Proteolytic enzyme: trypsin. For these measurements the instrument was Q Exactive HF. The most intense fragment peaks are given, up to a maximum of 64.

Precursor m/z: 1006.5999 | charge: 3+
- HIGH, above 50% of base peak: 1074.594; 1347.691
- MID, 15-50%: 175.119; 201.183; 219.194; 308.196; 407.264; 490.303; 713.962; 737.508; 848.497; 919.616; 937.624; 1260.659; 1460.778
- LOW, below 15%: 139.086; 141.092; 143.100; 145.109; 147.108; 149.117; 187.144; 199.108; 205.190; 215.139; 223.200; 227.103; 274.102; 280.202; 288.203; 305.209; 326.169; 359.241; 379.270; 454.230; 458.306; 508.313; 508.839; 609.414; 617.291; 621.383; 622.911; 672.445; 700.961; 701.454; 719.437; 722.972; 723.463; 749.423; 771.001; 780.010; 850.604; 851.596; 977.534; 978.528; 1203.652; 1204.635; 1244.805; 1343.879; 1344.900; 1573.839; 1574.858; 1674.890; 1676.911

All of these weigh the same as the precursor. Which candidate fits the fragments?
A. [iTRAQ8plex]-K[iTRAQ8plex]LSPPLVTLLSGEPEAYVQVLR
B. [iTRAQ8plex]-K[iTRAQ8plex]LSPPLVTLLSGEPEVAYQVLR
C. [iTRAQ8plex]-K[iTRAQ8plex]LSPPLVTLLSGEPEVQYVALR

Answer: C

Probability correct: 99%
Identified fragments:
1074.594	y9
1347.691	y12
1260.659	y11
937.624	b3
919.616	b3-H2O
713.962	b8-H2O 2+
1460.778	y13
175.119	y1
848.497	y7
737.508	b1
407.264	int PPLV
308.196	int PPL
622.911	b6 2+
227.103	int EP
722.972	b8 2+
850.604	b2
359.241	y3
672.445	b7 2+
621.383	y5
1203.652	y10
749.423	y6
1674.890	y15
215.139	int TL
508.313	int PPLVT
458.306	y4
187.144	int TL-CO
1343.879	b7
1573.839	y14
326.169	int PEV
288.203	y2
771.001	b9-NH3 2+
508.839	b4-H2O 2+
454.230	int PEVQ
1244.805	b6
274.102	int SGE
977.534	y8
199.108	int EP-CO
617.291	int PEVQY